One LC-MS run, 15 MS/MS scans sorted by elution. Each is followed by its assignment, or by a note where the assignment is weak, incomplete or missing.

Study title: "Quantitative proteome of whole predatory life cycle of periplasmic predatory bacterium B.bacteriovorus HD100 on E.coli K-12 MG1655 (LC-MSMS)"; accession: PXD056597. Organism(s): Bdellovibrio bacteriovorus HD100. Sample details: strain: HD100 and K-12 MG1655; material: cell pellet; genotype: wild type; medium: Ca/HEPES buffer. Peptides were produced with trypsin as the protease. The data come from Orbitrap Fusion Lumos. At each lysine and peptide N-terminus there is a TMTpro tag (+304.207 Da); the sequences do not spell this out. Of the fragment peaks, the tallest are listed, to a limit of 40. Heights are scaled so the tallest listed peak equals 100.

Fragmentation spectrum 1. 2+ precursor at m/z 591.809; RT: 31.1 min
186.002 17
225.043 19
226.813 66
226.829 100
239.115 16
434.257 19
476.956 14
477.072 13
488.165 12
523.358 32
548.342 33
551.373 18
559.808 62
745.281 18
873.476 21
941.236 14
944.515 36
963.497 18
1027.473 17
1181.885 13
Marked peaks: no ion series assigned
Peptide matches: no peptide assigned

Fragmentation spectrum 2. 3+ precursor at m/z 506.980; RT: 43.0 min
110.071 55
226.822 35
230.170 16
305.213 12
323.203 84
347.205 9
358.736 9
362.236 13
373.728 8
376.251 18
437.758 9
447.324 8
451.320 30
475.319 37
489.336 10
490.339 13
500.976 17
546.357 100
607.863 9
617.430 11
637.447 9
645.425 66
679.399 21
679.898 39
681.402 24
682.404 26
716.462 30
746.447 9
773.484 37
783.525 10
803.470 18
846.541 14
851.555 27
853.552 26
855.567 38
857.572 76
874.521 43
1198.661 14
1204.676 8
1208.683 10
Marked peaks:
451.320	y1 +K
323.203	y3^2+ +HG
746.447	y4 +T
373.728	y4^2+
803.470	y5 +G
437.758	y6^2+ +A
362.236	b1 +G
475.319	b2 +I
546.357	b3 +A
645.425	b4 +V
716.462	b5 +A
773.484	b6 +G
447.324	a2
617.430	a4
500.976	precursor-H2O^3+
110.071	immonium H
305.213	whole tag
Peptide matches: {"GIAVAGTHGK": "firm, 99%"}
Calculated monoisotopic mass: 1517.9175 Da; Explained intensity: 52%; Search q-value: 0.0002; Protein's organism: Bdellovibrio bacteriovorus; Order taken from the database: H8-G9

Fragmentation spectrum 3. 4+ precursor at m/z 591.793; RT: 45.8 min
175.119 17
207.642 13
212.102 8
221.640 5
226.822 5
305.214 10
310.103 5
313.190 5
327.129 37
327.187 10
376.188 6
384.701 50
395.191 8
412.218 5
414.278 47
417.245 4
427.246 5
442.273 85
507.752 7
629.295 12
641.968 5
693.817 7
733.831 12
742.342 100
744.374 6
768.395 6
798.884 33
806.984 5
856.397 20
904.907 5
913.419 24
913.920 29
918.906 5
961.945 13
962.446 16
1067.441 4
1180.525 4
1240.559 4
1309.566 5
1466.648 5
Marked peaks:
175.119	y1 +R
417.245	y3 +LE
507.752	y7^2+
629.295	y9^2+ +NE
693.817	y10^2+ +E
742.342	y11^2+ +P
798.884	y12^2+ +I
856.397	y13^2+ +D
913.419	y14^2+ +N
961.945	y15^2+ +P
442.273	b1 +H
221.640	b1^2+
327.187	b3^2+ +PN
768.395	b4 +D
384.701	b4^2+
1240.559	y9-NH3
1466.648	y11-NH3
733.831	y11-NH3^2+
904.907	y14-NH3^2+
376.188	b4-NH3^2+
414.278	a1
212.102	internal-PN
327.129	internal-PND
305.214	whole tag
913.920	y14^2+ isotope
962.446	y15^2+ isotope
Peptide matches: {"HPNDIPENERDYYLER": "firm, 99%"}
Calculated monoisotopic mass: 2363.1467 Da; Explained intensity: 88%; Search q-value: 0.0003; Protein's organism: Bdellovibrio bacteriovorus; Order taken from the database: N8-E9, R10-Y13, L14-E15

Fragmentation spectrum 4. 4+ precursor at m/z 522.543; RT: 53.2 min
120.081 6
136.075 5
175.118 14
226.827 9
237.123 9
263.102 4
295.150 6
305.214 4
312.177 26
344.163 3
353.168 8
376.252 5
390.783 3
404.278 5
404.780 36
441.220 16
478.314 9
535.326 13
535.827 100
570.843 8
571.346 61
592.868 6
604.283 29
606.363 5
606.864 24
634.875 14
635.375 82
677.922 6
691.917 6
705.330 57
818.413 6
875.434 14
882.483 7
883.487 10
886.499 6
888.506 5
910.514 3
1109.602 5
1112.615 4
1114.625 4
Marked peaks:
175.118	y1 +R
312.177	y2 +H
441.220	y3 +E
604.283	y4 +Y
705.330	y5 +T
353.168	y5^2+
818.413	y6 +I
875.434	y7 +G
376.252	b1 +A
404.780	b2^2+ +K
478.314	b3^2+ +F
535.827	b4^2+ +D
571.346	b5^2+ +A
606.864	b6^2+ +A
635.375	b7^2+ +G
691.917	b8^2+ +I
295.150	y2-NH3
344.163	y5-H2O^2+
263.102	internal-FD
120.081	immonium F
136.075	immonium Y
305.214	whole tag
Peptide matches: {"AKFDAAGITYEHR": "firm, 99%"}
Calculated monoisotopic mass: 2086.1457 Da; Explained intensity: 81%; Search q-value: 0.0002; Protein's organism: Bdellovibrio bacteriovorus; Order taken from the database: none

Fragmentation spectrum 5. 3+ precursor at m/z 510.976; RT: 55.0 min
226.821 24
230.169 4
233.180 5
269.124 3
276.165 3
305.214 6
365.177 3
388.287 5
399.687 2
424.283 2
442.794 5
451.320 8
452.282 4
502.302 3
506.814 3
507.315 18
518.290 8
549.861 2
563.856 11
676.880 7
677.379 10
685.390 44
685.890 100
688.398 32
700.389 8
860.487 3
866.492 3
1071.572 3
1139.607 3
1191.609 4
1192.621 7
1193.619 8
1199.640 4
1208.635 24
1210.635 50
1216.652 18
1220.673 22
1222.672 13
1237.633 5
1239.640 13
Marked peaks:
518.290	y4
452.282	b1 +F
442.794	b2^2+ +K
507.315	b3^2+ +E
563.856	b4^2+ +L
424.283	a1
305.214	whole tag
Peptide matches: {"FKELTER": "good, 90%"}
Calculated monoisotopic mass: 1529.9063 Da; Explained intensity: 11%; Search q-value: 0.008; Protein's organism: Bdellovibrio bacteriovorus; Order taken from the database: T5-R7

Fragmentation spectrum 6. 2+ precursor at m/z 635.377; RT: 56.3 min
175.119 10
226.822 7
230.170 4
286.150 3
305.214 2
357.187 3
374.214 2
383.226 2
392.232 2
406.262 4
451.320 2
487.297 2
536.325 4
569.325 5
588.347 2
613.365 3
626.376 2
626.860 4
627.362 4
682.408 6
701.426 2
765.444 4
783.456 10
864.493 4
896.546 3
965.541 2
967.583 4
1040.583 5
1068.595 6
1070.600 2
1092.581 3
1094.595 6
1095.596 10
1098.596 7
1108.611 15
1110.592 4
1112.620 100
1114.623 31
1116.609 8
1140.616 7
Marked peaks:
175.119	y1 +R
374.214	y3 +AQ
487.297	y4 +L
588.347	y5 +T
701.426	y6 +I
864.493	y7 +Y
406.262	b1 +T
569.325	b2 +Y
682.408	b3 +I
783.456	b4 +T
896.546	b5 +L
967.583	b6 +A
286.150	y2-NH3
357.187	y3-NH3
765.444	b4-H2O
626.376	precursor-H2O^2+
626.860	precursor-NH3^2+
305.214	whole tag
627.362	precursor-NH3^2+ isotope
Peptide matches: {"TYITLAQR": "firm, 99%"}
Calculated monoisotopic mass: 1268.7413 Da; Explained intensity: 24%; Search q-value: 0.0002; Protein's organism: Bdellovibrio bacteriovorus; Order taken from the database: none

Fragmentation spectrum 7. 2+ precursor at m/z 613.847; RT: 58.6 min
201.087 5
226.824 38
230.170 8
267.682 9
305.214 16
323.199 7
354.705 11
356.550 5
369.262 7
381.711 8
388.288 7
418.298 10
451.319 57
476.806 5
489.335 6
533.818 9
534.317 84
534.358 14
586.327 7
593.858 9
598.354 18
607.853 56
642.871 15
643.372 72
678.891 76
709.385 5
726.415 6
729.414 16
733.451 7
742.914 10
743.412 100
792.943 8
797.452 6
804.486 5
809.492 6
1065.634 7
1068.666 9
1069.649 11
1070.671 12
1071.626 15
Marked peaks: no ion series assigned
Peptide matches: none found

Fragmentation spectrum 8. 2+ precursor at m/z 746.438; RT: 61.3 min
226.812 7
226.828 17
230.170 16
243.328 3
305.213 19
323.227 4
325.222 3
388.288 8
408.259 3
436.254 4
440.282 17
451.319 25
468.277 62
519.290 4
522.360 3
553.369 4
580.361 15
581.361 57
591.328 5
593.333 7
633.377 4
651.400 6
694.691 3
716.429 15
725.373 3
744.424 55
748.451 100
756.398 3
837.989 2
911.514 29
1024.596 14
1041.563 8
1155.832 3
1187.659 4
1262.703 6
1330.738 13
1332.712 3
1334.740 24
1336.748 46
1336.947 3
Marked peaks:
451.319	y1 +K
580.361	y2 +E
651.400	y3 +A
748.451	y4 +P
911.514	y5 +Y
1024.596	y6 +L
468.277	b1 +Y
581.361	b2 +L
744.424	b3 +Y
1041.563	b6 +PAE
440.282	a1
553.369	a2
716.429	a3
305.213	whole tag
Peptide matches: {"YLYPAEK": "firm, 99%"}
Calculated monoisotopic mass: 1490.8630 Da; Explained intensity: 68%; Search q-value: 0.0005; Protein's organism: Bdellovibrio bacteriovorus; Order taken from the database: none

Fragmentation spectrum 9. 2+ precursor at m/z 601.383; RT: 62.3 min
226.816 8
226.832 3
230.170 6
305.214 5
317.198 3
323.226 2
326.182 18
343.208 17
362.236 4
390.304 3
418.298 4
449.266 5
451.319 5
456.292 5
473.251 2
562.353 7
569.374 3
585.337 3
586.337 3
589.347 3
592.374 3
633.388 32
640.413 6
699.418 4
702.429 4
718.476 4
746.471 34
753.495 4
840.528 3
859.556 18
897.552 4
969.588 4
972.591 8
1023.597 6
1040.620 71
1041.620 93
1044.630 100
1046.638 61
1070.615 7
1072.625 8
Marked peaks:
343.208	y3 +PRA
456.292	y4 +L
418.298	b1 +I
746.471	b5
859.556	b6 +L
326.182	y3-NH3
390.304	a1
718.476	a5
592.374	precursor-H2O^2+
305.214	whole tag
Peptide matches: {"IGVTALPRA": "tentative, 45%", "anything else": "tentative, 55%"}

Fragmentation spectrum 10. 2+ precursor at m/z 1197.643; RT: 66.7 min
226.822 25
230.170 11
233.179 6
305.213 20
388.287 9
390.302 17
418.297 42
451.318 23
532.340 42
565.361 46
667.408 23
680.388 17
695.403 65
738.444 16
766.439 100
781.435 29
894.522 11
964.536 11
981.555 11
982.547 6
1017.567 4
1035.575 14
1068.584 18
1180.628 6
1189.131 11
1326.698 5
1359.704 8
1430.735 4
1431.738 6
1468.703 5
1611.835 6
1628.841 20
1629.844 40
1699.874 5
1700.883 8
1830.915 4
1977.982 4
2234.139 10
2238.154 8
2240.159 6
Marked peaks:
451.318	y1 +K
565.361	y2 +N
680.388	y3 +D
781.435	y4 +T
894.522	y5 +L
981.555	y6 +S
1068.584	y7 +S
1359.704	y9 +YQ
1430.735	y10 +A
1628.841	y12 +PT
1699.874	y13 +A
418.297	b1 +L
532.340	b2 +N
695.403	b3 +Y
766.439	b4 +A
964.536	b6 +PT
1035.575	b7 +A
1326.698	b9 +YQ
1017.567	b7-H2O
1180.628	b8-H2O
390.302	a1
667.408	a3
738.444	a4
1189.131	precursor-NH3^2+
305.213	whole tag
1431.738	y10 isotope
1700.883	y13 isotope
Peptide matches: {"LNYAPTAYQSSLTDNK": "firm, 99%"}
Calculated monoisotopic mass: 2393.2724 Da; Explained intensity: 80%; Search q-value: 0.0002; Protein's organism: Bdellovibrio bacteriovorus; Order taken from the database: P5-T6, Y8-Q9

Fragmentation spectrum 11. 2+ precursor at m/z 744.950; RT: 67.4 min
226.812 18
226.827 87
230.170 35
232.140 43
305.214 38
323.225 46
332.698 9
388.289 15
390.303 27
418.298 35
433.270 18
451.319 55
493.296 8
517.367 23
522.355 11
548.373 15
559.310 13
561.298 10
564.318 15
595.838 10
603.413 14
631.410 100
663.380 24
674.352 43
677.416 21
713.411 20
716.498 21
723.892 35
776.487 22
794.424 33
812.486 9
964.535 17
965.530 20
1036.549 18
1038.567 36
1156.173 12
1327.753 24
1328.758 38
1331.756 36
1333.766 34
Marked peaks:
451.319	y1 +K
713.411	y3 +FD
812.486	y4 +V
493.296	b2 +ST
677.416	b4 +AL
776.487	b5 +V
1038.567	b7 +FD
305.214	whole tag
Peptide matches: {"STALVFDK": "good, 95%"}
Calculated monoisotopic mass: 1487.8845 Da; Explained intensity: 19%; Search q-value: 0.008; Protein's organism: Bdellovibrio bacteriovorus; Order taken from the database: S1-T2, A3-L4, F6-D7

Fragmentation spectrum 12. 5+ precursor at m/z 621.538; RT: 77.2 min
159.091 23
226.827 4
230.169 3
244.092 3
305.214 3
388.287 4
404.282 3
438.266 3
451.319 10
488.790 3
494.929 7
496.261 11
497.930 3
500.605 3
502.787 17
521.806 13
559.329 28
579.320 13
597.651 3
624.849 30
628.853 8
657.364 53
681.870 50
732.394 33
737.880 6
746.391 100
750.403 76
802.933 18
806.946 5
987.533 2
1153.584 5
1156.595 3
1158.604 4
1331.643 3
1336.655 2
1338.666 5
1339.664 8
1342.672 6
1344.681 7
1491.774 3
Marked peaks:
496.261	y4
521.806	y6^2+ +KN
579.320	y7^2+ +D
628.853	y8^2+ +V
657.364	y9^2+ +G
750.403	y10^2+ +W
500.605	y10^3+
806.946	y11^2+ +I
404.282	b1 +V
438.266	b5^2+
502.787	b6^2+ +E
559.329	b7^2+ +I
624.849	b8^2+ +M
681.870	b9^2+ +N
1491.774	b10 +E
746.391	b10^2+
802.933	b11^2+ +I
987.533	b6-NH3
737.880	b10-NH3^2+
244.092	internal-NE
159.091	immonium W
305.214	whole tag
Peptide matches: {"VLSRDEIMNEIWGVDKNPSHR": "firm, 99%"}
Calculated monoisotopic mass: 3102.6530 Da; Explained intensity: 81%; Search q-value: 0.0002; Protein's organism: Bdellovibrio bacteriovorus; Order taken from the database: L2-D5, K16-N17, P18-R21

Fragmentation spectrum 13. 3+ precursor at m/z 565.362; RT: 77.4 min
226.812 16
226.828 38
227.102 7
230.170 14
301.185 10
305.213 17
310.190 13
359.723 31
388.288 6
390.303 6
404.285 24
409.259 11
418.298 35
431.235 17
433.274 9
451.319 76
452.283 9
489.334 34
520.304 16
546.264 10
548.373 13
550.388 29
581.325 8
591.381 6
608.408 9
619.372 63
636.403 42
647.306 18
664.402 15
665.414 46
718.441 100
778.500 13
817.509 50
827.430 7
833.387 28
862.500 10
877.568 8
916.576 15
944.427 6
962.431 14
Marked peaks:
451.319	y1 +K
550.388	y2 +V
665.414	y3 +D
778.500	y4 +L
877.568	y5 +V
433.274	b1 +Q
520.304	b2 +S
619.372	b3 +V
718.441	b4 +V
817.509	b5 +V
916.576	b6 +V
591.381	a3
305.213	whole tag
Peptide matches: {"QSVVVVLDVK": "firm, 99%"}
Calculated monoisotopic mass: 1693.0635 Da; Explained intensity: 50%; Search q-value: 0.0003; Protein's organism: Bdellovibrio bacteriovorus; Order taken from the database: none
Probably co-isolated: LAFPEWTDQQR, 3+, precursor 565.63. Ions: y3 431.235, b2 489.334, y4 546.264, b3 636.403, y5 647.306, y6 833.387, b5 862.500, y7 962.431

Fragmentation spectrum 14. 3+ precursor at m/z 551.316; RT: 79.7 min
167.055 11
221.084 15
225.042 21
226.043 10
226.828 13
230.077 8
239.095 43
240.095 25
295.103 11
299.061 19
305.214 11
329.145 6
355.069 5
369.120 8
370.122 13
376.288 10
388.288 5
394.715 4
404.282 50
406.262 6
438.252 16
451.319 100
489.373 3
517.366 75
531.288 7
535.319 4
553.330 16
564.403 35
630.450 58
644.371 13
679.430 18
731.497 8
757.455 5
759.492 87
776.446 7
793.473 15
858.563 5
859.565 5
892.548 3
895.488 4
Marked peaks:
531.288	y4
644.371	y5 +L
757.455	y6 +I
406.262	b1 +T
553.330	b2 +F
895.488	b6
535.319	b2-H2O
305.214	whole tag
Peptide matches: {"TFPSSAILNLER": "good, 90%"}
Calculated monoisotopic mass: 1650.9266 Da; Explained intensity: 9%; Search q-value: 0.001; Protein's organism: Bdellovibrio bacteriovorus; Order taken from the database: P3-A6, N9-R12

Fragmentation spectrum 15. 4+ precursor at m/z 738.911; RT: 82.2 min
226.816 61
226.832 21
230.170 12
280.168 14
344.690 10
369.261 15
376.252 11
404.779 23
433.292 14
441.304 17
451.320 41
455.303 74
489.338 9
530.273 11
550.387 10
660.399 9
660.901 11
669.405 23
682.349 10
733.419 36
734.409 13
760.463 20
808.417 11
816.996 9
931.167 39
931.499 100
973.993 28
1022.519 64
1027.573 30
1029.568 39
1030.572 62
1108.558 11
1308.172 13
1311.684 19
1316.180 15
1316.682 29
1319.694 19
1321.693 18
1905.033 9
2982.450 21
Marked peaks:
280.168	y4^2+
344.690	y5^2+ +E
530.273	y8^2+ +ELE
808.417	y13^2+
973.993	y16^2+ +PFS
1022.519	y17^2+ +P
1108.558	y19^2+ +AT
369.261	b1^2+ +K
404.779	b2^2+ +A
455.303	b3^2+ +T
669.405	b7^2+
660.399	b7-H2O^2+
760.463	b9-H2O^2+
816.996	b10-H2O^2+
734.409	precursor-H2O^4+
660.901	b7-H2O^2+ isotope
Peptide matches: {"KATPPFSLSLNEELEELRDR": "good, 90%"}
Calculated monoisotopic mass: 2951.6213 Da; Explained intensity: 35%; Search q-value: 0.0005; Protein's organism: Bdellovibrio bacteriovorus; Order taken from the database: P5-S7, L8-E12, E13-E15, L17-R20